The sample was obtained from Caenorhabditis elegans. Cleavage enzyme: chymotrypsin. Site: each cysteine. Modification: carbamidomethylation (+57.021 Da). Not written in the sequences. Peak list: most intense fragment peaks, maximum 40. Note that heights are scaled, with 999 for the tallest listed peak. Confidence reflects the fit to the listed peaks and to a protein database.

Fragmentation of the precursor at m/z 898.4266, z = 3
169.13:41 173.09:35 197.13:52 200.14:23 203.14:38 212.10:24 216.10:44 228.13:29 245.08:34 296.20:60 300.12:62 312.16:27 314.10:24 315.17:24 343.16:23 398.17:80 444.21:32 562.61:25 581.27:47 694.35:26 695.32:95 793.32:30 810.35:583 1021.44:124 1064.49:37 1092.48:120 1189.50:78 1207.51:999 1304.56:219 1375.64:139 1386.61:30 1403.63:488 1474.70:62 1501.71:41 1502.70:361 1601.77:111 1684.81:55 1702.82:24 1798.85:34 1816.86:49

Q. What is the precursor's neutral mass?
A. By the relation M = (m/z − 1.00728) × 3, M is 2692.258 Da.

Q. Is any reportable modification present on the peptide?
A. No, there is none to report.

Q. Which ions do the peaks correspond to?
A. 203.14 (y2), 695.32 (b6), 810.35 (b7), 1021.44 (b9), 1092.48 (b10), 1207.51 (b11), 1304.56 (b12), 1403.63 (b13), 1502.70 (b14), 1601.77 (b15), 1702.82 (b16), 1816.86 (b17), 793.32 (b7-NH3), 1189.50 (b11-H2O), 1386.61 (b13-NH3), 1684.81 (b16-H2O), 1798.85 (b17-H2O), 1064.49 (a10), 1375.64 (a13), 1474.70 (a14), 169.13 (int PV-CO), 173.09 (int TA), 197.13 (int PV), 200.14 (int NI-CO), 212.10 (int PN), 216.10 (int SQ), 228.13 (int NI), 245.08 (int DE), 296.20 (int PVV), 312.16 (int DPV), 315.17 (int VTN), 343.16 (int NID), 398.17 (int DPNA), 444.21 (int TNID)

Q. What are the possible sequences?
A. {"RSQEGHDPNADPVVVTNIDESETAL": "very high"}

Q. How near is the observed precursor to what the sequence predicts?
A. The calculated m/z comes out at 898.4265, for an error of +0.1 ppm.

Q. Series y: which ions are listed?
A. y2.

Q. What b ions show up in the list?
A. b6, b7, b9, b10, b11, b12, b13, b14, b15, b16 and b17.